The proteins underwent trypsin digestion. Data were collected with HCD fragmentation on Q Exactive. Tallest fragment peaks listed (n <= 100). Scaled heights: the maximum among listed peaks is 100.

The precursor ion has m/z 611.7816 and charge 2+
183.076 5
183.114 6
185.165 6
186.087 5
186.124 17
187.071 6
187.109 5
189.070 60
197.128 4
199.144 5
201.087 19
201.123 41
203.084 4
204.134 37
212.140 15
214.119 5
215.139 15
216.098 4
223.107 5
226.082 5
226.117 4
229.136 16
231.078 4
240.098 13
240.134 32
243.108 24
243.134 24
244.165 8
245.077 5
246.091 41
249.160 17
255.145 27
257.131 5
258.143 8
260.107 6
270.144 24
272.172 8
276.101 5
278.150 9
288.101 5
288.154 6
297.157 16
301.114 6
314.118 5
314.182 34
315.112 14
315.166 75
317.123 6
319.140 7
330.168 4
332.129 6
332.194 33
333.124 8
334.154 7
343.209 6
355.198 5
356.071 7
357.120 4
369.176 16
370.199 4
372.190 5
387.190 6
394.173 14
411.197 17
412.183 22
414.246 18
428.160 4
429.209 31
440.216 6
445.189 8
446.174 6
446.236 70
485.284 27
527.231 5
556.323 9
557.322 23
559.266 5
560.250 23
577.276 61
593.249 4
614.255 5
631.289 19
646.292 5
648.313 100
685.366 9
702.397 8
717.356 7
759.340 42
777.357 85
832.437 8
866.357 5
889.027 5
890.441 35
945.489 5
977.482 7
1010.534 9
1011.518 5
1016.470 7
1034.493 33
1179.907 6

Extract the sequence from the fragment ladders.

The precursor ion (m/z 611.7816, charge 2+) has a neutral mass of 1221.549 Da.

The y-ion series, read from the C-terminus, with a start of 19.018 (water plus a proton):
y2 204.134: +185.116 = a gap that may be G + K (this step gives no order)
y3 332.194: +128.060 = Q
y4 446.236: +114.042 = N
y5 577.276: +131.040 = M
y6 648.313: +71.037 = A
y7 777.357: +129.044 = E
y8 890.441: +113.084 = L/I
y9 977.482: +87.041 = S
y10 1034.493: +57.011 = G
Taking the last y ion from MH+ leaves 188.06 = a gap that may be G + M, or S + T (this step gives no order)

b ladder (N-terminus first), start = proton (1.007):
b2 189.070: +188.063 = a gap that may be G + M, or S + T (this step gives no order)
b3 246.091: +57.021 = G
b4 333.124: +87.033 = S
b? 646.292: +313.168 = an unassigned stretch

Combined: (188.063 Da)GSLEAMNQ(185.116 Da). These steps give only the mass of each gap. L stands for leucine or isoleucine, which have the same mass.

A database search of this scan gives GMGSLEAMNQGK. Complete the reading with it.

188.063 = GM (calculated 188.062)
185.116 = GK (calculated 185.116)
Its calculated mass is 1221.548 Da, and the precursor gives 1221.549.

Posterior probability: 0.99
Ion assignments:
ion	m/z
int EA-H2O	183.076
int SL-H2O	183.114
int QG	186.087
y2-H2O	186.124
y2-NH3	187.109
b2	189.070
int EA	201.087
int SL	201.123
int AM	203.084
y2	204.134
int LE-CO	215.139
int GSL-H2O	240.134
int NQ	243.108
int LE	243.134
b3	246.091
int GSL	258.143
int MGS	276.101
int EAM-H2O	314.118
y3-H2O	314.182
b4-H2O	315.112
y3-NH3	315.166
int SLE	330.168
int EAM	332.129
y3	332.194
b4	333.124
int GSLE	387.190
y4-NH3	429.209
int AMNQ	445.189
int EAMN	446.174
y4	446.236
y5-NH3	560.250
y5	577.276
y6-NH3	631.289
b7	646.292
y6	648.313
y7-H2O	759.340
y7	777.357
y8	890.441
y9	977.482
y10	1034.493